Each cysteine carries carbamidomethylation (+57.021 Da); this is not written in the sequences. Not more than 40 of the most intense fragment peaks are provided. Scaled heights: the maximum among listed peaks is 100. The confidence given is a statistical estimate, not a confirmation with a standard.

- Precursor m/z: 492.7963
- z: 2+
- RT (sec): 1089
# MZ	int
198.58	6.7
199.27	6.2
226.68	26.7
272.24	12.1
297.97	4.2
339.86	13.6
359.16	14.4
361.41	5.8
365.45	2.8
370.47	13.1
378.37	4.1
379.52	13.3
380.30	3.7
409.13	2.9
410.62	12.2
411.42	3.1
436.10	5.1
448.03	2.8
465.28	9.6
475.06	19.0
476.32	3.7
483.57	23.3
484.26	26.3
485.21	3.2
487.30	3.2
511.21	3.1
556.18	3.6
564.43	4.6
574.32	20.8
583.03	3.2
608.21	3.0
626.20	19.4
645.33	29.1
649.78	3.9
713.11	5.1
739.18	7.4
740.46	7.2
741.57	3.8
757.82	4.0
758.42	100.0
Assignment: IILASQSPR 0.99
Share of listed intensity explained: 53%
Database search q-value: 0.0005
From protein: dTTP/UTP pyrophosphatase (C8U37_12419, A0A2T5IBA2)
Species: Trichococcus patagoniensis
Neutral mass: 983.578 Da
What each peak is: [(758.42, "y7"), (645.33, "y6"), (483.57, "precursor-18^2+"), (574.32, "y5"), (626.20, "b6"), (359.16, "y3"), (272.24, "y2"), (740.46, "y7-18"), (199.27, "a2"), (741.57, "y7-18 13C"), (556.18, "y5-18"), (487.30, "y4")]

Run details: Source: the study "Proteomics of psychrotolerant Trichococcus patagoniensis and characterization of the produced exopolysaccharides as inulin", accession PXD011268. Sample from Trichococcus patagoniensis. Experimental condition: strain: DSM 18806T; material: cells; treatment: growth at 30 °C; extract: French press lysate, in-gel tryptic digest; fraction: gel slice b. The digest was prepared with trypsin. Mass spectrometer: LTQ Orbitrap. Fragmentation method: CID. MS2 resolution: low (0.5 m/z tolerance).